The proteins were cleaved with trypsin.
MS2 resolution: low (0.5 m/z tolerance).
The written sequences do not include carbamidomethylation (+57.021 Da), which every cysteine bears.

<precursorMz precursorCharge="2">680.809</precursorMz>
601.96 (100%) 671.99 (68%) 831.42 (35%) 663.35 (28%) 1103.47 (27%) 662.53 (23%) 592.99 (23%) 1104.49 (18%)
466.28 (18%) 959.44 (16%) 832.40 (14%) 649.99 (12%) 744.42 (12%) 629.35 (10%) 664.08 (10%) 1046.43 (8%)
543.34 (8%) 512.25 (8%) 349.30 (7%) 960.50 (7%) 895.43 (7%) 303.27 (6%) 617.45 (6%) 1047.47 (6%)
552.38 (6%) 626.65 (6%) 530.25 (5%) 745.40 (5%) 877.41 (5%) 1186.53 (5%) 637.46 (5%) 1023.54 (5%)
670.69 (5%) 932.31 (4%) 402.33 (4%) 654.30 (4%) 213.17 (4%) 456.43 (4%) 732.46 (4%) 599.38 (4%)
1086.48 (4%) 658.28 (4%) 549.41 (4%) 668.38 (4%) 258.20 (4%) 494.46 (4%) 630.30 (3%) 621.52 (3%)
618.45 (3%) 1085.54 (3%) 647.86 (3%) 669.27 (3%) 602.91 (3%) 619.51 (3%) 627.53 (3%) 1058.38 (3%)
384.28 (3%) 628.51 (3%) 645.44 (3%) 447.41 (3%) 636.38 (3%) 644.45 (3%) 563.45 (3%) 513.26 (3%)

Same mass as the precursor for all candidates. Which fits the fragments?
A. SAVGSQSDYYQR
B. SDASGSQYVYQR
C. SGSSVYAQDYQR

It's A: SAVGSQSDYYQR. b and y ions that find a matching peak: 19 for A, 6 for B and 6 for C.

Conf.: 0.99
Peak assignments:
| m/z | ion |
|---|---|
| 601.96 | y10 2+ |
| 671.99 | prec-H2O 2+ |
| 831.42 | y6 |
| 1103.47 | y9 |
| 592.99 | y10-H2O 2+ |
| 1104.49 | y9 iso1 |
| 466.28 | y3 |
| 959.44 | y7 |
| 832.40 | y6 iso1 |
| 744.42 | y5 |
| 629.35 | y4 |
| 1046.43 | y8 |
| 512.25 | b6-H2O |
| 960.50 | y7 iso1 |
| 895.43 | b9 |
| 303.27 | y2 |
| 617.45 | b7 |
| 1047.47 | y8 iso1 |
| 552.38 | y9 2+ |
| 530.25 | b6 |
| 745.40 | y5 iso1 |
| 877.41 | b9-H2O |
| 1186.53 | b11 |
| 637.46 | y11 2+ |
| 402.33 | b5 |
| 732.46 | b8 |
| 599.38 | b7-H2O |
| 1086.48 | y9-NH3 |
| 258.20 | b3 |
| 630.30 | y4 iso1 |
| 1085.54 | y9-H2O |
| 384.28 | b5-H2O |